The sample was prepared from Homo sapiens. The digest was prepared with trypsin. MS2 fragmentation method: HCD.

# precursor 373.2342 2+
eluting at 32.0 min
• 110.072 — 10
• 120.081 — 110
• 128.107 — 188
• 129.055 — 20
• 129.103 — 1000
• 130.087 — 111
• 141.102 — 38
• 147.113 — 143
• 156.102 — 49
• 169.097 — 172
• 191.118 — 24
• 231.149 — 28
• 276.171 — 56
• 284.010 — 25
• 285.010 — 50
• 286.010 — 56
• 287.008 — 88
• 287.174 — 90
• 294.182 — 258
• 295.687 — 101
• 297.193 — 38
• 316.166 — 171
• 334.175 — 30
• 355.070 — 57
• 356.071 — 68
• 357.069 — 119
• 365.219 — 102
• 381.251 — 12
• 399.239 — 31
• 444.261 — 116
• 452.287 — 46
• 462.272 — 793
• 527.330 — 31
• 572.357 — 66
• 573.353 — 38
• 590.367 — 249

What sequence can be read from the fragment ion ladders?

For the precursor at m/z 373.2342 in charge state 2+, the neutral mass is 744.454 Da.

y series, C-terminal residue first, counted from water plus a proton (19.018):
y1 147.113: +128.095 = K
y2 294.182: +147.069 = F
y3 365.219: +71.037 = A
y4 462.272: +97.053 = P
y5 590.367: +128.095 = K
Intact peptide (MH+) less the final y ion: 155.09 = L/I with the terminal +42.01

b ions in order from the N-terminus, measured from a proton (1.007):
b1 156.102: +155.095 = L/I with the terminal +42.01
b3 381.251: +225.149 = a gap that could be K + P
b4 452.287: +71.036 = A
Last b ion to MH+ minus water: 275.16 = a gap that could be F + K

Record: peptide (ac)-LKPAFK, matched; mass 744.453 Da, calculated. The steps do not tell L from I, so the letters chosen there are not shown by the ladders.

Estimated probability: 98%
Ions assigned: 120.08 [imm F] | 128.11 [a1] | 129.10 [y1-H2O] | 130.09 [y1-NH3] | 141.10 [internal PA-CO] | 147.11 [y1] | 156.10 [b1] | 169.10 [internal PA] | 276.17 [y2-H2O] | 287.17 [y5-NH3^2] | 294.18 [y2] | 295.69 [y5^2] | 297.19 [internal KPA] | 316.17 [internal PAF] | 365.22 [y3] | 381.25 [b3] | 444.26 [y4-H2O] | 452.29 [b4] | 462.27 [y4] | 590.37 [y5]